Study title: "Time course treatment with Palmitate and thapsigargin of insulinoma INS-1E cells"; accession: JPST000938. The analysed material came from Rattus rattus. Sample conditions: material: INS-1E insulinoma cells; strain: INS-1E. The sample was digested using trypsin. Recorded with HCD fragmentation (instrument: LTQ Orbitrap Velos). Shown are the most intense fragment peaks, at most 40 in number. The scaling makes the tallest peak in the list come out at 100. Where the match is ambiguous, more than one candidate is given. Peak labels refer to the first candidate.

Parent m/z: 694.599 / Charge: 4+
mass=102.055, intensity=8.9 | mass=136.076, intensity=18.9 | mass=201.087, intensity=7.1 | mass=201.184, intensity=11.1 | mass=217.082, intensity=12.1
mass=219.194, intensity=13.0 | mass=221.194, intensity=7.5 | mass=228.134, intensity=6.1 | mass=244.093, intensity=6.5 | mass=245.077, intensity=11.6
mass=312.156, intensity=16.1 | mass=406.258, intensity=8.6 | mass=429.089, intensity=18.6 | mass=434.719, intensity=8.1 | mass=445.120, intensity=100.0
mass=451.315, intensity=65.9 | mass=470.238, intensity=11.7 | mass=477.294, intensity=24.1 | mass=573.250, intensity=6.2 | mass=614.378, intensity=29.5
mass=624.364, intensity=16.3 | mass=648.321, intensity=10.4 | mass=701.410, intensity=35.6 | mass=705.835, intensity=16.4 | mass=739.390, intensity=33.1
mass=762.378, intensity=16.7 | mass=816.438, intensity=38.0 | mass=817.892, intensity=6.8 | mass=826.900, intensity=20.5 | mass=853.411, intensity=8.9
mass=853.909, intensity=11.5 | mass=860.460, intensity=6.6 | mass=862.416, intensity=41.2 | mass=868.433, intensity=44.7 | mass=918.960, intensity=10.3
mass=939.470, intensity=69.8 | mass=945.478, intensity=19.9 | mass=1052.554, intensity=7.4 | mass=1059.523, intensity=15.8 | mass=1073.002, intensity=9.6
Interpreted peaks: 451.315: y1 +K[iTRAQ8plex] | 614.378: y2 +Y | 701.410: y3 +S | 816.438: y4 +D | 648.321: y8^2+ | 705.835: y9^2+ +D | 762.378: y10^2+ +L | 826.900: y11^2+ +E | 862.416: y12^2+ +A | 918.960: y13^2+ +I | 406.258: b1 +[iTRAQ8plex]-T | 477.294: b2 +A | 624.364: b3 +F | 739.390: b4 +D | 868.433: b5 +E | 939.470: b6 +A | 1052.554: b7 +I | 817.892: y11-H2O^2+ | 853.411: y12-H2O^2+ | 853.909: y12-NH3^2+ | 945.478: y14-H2O^2+ | 201.087: int. EA | 217.082: int. DT | 228.134: int. LN | 245.077: int. DE | 102.055: imm. E | 136.076: imm. Y
Top candidate: [iTRAQ8plex]-TAFDEAIAELDTLNEDSYK[iTRAQ8plex] plus a sodium ion in place of a proton (+21.982 Da), site not determined
Assignment confidence: probable, 90%
Also possible: -
From protein: 14-3-3 protein theta (Ywhaq, P68255)
Position in protein: 194-212
Precursor neutral mass: 2774.367 Da